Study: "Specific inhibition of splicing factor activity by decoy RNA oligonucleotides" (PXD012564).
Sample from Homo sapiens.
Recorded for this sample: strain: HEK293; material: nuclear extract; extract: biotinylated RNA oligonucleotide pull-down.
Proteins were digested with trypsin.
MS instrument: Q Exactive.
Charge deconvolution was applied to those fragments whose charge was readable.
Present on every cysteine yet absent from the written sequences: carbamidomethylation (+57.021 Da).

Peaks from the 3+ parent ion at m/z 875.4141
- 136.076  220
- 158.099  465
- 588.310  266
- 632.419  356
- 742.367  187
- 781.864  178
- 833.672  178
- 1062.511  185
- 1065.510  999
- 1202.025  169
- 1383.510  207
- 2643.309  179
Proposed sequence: YTTDNKEPIPDDGIYWQANLDR [tentative, 60%]
Observed mass: 2623.220 Da
Fragment ions:
* 136.076 = immonium Y
* 588.310 = y5
* 781.864 = y13 2+
* 1062.511 = b9
* 1065.510 = y8